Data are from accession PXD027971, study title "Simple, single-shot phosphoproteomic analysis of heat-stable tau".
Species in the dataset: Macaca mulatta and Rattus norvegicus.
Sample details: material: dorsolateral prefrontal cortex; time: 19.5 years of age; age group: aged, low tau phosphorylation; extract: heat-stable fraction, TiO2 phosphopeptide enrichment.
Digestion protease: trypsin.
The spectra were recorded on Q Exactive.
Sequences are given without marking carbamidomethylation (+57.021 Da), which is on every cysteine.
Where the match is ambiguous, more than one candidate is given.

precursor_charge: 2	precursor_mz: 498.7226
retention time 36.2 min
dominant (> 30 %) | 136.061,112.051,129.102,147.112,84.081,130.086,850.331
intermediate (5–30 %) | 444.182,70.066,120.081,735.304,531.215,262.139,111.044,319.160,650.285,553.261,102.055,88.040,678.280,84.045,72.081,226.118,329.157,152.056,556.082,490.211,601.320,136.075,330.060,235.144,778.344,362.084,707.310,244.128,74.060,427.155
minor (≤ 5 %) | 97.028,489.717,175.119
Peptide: RGDDSFGDK (99%)
Modified residues: none; Monoisotopic mass: 995.4308 Da; Intensity explained: 58%; Bond coverage: 6 of 8; Neutral mass: 995.431 Da; Stretches of unproven order: R1-D3
Assigned peaks:
y1 147.112
y2 262.139
y3 319.160
y5 553.261
b3 329.157
b4 444.182
b5 531.215
b6 678.280
b7 735.304
b8 850.331
y1-H2O 129.102
y1-NH3 130.086
y2-H2O 244.128
b4-NH3 427.155
a6 650.285
a7 707.310
precursor-H2O²⁺ 489.717
precursor-NH3²⁺ 490.211
imm. K-NH3 84.081
imm. D 88.040
imm. F 120.081